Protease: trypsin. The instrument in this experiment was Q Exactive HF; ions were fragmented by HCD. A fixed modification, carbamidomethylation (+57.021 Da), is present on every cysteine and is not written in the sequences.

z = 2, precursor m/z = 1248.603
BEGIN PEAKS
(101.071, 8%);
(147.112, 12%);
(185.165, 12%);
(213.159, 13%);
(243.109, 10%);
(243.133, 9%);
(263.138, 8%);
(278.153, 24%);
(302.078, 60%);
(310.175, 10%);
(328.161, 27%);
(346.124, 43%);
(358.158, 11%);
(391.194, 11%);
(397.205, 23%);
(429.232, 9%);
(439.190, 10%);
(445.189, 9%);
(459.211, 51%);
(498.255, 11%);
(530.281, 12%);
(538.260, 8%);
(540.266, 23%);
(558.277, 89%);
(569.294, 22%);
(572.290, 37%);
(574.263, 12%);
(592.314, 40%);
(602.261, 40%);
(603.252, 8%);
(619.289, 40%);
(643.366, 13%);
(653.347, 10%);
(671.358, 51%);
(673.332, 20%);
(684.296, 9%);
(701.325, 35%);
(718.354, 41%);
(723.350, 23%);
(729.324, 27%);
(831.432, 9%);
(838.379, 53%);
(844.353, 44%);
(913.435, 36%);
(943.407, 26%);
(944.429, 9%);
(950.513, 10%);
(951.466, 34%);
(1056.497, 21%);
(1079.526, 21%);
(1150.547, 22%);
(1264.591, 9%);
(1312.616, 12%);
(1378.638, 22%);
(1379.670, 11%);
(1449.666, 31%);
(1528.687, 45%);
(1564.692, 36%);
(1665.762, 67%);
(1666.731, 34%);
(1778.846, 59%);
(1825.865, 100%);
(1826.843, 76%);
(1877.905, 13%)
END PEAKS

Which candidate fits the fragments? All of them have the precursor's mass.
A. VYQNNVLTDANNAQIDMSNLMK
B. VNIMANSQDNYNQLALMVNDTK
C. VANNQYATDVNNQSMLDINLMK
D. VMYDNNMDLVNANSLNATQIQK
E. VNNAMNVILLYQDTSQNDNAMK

A - VYQNNVLTDANNAQIDMSNLMK.

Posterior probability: 90%
Assigned peaks: 101.071 imm Q; 147.112 y_1+; 185.165 int VL-CO; 213.159 int VL; 243.109 int QN; 263.138 b_2+; 278.153 y_2+; 328.161 int NNV; 391.194 b_3+; 429.232 int VLTD; 592.314 y_5+; 602.261 b_5-NH3+; 619.289 b_5+; 701.325 b_6-NH3+; 718.354 b_6+; 723.350 y_6+; 831.432 b_7+; 838.379 y_7+; 951.466 y_8+; 1079.526 y_9+; 1150.547 y_10+; 1264.591 y_11+; 1378.638 y_12+; 1449.666 y_13+; 1528.687 b_14-NH3+; 1564.692 y_14+; 1665.762 y_15+; 1778.846 y_16+; 1877.905 y_17+